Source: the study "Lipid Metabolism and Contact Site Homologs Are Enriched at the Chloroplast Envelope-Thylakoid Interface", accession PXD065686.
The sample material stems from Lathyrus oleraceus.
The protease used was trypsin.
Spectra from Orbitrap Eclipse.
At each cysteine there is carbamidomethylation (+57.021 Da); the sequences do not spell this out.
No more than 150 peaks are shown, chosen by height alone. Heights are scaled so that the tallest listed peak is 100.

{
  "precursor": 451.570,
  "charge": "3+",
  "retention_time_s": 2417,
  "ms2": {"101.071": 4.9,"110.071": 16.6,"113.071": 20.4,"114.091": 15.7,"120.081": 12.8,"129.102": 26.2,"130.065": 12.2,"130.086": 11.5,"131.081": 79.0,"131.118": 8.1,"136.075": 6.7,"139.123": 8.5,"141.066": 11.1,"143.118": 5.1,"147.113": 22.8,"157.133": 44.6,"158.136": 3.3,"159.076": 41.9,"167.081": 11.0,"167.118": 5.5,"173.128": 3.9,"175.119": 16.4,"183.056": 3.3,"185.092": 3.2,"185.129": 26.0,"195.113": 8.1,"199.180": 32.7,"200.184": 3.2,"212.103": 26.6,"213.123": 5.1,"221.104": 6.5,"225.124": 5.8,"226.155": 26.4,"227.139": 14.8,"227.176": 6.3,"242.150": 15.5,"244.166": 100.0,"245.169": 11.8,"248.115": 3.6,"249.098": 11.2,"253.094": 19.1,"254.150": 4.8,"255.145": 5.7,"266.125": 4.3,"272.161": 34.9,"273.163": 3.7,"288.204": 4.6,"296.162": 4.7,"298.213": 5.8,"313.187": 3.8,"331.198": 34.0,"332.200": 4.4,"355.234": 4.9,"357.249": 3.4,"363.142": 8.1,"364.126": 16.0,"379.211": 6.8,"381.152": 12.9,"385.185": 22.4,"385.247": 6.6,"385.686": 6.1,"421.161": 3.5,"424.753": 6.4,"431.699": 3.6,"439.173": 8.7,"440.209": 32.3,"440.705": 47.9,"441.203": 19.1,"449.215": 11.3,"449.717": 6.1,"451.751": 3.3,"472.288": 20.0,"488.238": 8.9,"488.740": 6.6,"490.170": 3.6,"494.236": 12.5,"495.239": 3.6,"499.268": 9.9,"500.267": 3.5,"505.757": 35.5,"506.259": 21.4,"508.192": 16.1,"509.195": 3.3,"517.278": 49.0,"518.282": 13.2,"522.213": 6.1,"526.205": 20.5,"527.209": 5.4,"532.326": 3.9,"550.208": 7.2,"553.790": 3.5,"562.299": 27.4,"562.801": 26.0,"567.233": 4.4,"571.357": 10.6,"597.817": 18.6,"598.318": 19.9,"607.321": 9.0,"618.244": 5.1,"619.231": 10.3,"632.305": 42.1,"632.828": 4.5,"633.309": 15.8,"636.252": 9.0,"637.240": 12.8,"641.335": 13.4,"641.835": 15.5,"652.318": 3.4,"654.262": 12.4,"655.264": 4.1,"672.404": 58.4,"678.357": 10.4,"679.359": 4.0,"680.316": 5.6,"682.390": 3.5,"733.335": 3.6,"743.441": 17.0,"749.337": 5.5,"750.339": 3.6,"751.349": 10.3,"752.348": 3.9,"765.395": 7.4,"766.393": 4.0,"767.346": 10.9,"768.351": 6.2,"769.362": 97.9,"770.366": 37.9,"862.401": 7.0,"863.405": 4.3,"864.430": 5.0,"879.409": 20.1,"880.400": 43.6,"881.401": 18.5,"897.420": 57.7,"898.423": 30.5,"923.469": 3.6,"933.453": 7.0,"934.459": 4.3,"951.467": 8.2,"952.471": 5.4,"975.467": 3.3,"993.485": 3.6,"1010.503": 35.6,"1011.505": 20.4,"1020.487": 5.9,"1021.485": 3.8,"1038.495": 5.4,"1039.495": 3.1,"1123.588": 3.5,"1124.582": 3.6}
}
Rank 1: ASALIQHDWSPK, 99%
Formula: C61H93N17O18; Calculated monoisotopic mass: 1351.6884 Da; Share of listed intensity explained: 73%; Backbone bonds with an ion: 11 of 11; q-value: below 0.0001; Protein's organism: Pisum sativum; Precursor neutral mass: 1351.688 Da; Order taken from the database: none
Identified fragments: 101.071 (imm(Q)) | 110.071 (imm(H)) | 129.102 (y1-H2O) | 130.086 (y1-NH3) | 131.081 (a2) | 141.066 (b2-H2O) | 147.113 (y1) | 157.133 (int(AL-CO)) | 158.136 (int(AL-CO) 13C) | 159.076 (b2) | 167.081 (int(SP-H2O)) | 185.092 (int(SP)) | 185.129 (int(AL)) | 199.180 (int(LI-CO)) | 200.184 (int(LI-CO) 13C) | 212.103 (b3-H2O) | 226.155 (y2-H2O) | 227.139 (y2-NH3) | 227.176 (int(LI)) | 242.150 (int(IQ)) | 244.166 (y2) | 245.169 (y2 13C) | 253.094 (int(HD)) | 254.150 (int(SAL-H2O)) | 266.125 (int(QH)) | 272.161 (int(SAL)) | 273.163 (int(SAL) 13C) | 298.213 (int(ALI)) | 313.187 (y3-H2O) | 331.198 (y3) | 332.200 (y3 13C) | 355.234 (int(LIQ)) | 379.211 (int(IQH)) | 381.152 (int(QHD)) | 385.185 (y6²⁺) | 385.247 (int(SALI)) | 385.686 (y6²⁺ 13C) | 439.173 (int(HDW)) | 440.209 (y7-H2O²⁺) | 440.705 (y7-NH3²⁺) | 441.203 (y7-NH3²⁺ 13C) | 449.215 (y7²⁺) | 449.717 (y7²⁺ 13C) | 494.236 (int(IQHD)) | 495.239 (int(IQHD) 13C) | 499.268 (y4-H2O) | 500.267 (y4-H2O 13C) | 505.757 (y8²⁺) | 506.259 (y8²⁺ 13C) | 517.278 (y4) | 518.282 (y4 13C) | 526.205 (int(HDWS)) | 527.209 (int(HDWS) 13C) | 553.790 (y9-NH3²⁺) | 562.299 (y9²⁺) | 562.801 (y9²⁺ 13C) | 567.233 (int(QHDW)) | 597.817 (y10²⁺) | 598.318 (y10²⁺ 13C) | 632.305 (y5) | 633.309 (y5 13C) | 641.335 (y11²⁺) | 641.835 (y11²⁺ 13C) | 751.349 (y6-H2O) | 752.348 (y6-H2O 13C) | 769.362 (y6) | 770.366 (y6 13C) | 879.409 (y7-H2O) | 880.400 (y7-NH3) | 881.401 (y7-NH3 13C) | 897.420 (y7) | 898.423 (y7 13C) | 993.485 (y8-NH3) | 1010.503 (y8) | 1011.505 (y8 13C) | 1123.588 (y9) | 1124.582 (y9 13C)